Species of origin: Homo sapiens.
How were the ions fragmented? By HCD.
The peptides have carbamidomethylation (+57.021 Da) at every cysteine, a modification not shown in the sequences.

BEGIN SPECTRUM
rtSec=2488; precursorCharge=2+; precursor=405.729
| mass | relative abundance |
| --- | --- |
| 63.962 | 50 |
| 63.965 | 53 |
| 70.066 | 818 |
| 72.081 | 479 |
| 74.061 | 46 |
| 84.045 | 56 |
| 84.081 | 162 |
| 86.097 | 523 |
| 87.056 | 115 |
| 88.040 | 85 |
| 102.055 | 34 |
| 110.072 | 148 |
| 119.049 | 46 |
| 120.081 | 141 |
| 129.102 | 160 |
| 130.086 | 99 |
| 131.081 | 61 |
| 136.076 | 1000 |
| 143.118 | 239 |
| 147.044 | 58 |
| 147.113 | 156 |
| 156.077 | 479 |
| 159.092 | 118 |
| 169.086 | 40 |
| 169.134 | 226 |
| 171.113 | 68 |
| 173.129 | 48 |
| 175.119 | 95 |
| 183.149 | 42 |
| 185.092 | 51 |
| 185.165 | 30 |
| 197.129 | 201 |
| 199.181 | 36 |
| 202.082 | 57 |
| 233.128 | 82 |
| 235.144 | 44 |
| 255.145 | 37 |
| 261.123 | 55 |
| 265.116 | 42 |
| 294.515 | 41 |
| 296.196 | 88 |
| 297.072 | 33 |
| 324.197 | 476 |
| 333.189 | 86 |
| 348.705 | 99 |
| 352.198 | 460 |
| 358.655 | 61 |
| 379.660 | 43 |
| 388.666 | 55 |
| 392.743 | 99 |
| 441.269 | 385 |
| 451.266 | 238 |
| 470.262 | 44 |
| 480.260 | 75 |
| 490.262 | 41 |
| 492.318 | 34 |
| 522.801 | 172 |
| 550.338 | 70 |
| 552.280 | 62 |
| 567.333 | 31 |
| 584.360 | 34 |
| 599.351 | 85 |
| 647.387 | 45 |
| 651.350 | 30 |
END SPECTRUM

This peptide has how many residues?
It has 7 residues.

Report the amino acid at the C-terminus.
Histidine, H.

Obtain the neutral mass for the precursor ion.
That works out to 809.443 Da: (m/z − 1.00728) × 2.

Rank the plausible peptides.
YPVVPVH (99%)

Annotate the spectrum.
136.08 (imm(Y)) | 70.07 (imm(P)) | 72.08 (imm(V)) | 156.08 (y1+) | 324.20 (y6++) | 352.20 (y3+) | 451.27 (y4+) | 169.13 (int. PV-CO) | 197.13 (int. PV) | 110.07 (imm(H)) | 296.20 (int. PVV) | 233.13 (a2+) | 550.34 (y5+) | 261.12 (b2+) | 647.39 (y6+) | 255.15 (y2+) | 492.32 (int. PVVPV)

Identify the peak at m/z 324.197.
The annotation at m/z 324.197 is y6++, which stands for the last 6 residues (PVVPVH), charge 2+.

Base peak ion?
Peak at m/z 136.076, assigned imm(Y): the immonium ion of tyrosine.

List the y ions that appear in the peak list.
y1, y2, y3, y4, y5 and y6.